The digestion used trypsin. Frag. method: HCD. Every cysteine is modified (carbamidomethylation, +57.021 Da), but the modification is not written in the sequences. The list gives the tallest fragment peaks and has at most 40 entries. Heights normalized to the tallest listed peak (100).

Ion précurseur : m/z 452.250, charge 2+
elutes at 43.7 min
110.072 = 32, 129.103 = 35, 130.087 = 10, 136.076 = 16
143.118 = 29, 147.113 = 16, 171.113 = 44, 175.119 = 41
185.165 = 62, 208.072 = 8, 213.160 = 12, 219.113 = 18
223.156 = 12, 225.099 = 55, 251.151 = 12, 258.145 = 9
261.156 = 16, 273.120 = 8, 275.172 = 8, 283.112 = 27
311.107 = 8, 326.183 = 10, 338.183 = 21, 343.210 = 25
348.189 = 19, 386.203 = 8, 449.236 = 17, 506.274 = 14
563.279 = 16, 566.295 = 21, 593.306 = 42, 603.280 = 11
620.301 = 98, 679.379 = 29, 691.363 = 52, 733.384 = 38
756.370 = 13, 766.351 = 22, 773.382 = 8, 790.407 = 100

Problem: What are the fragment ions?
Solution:
147.113  y1 +K
261.156  y2 +N
348.189  y3 +S
449.236  y4 +T
563.279  y5 +N
620.301  y6 +G
733.384  y7 +L
790.407  y8 +G
171.113  b2 +LG
129.103  y1-H2O
130.087  y1-NH3
603.280  y6-NH3
773.382  y8-NH3
143.118  a2
273.120  int GNT
386.203  int LGNT

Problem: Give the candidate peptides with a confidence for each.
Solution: LGLGNTSNK
Chance of being right: 99%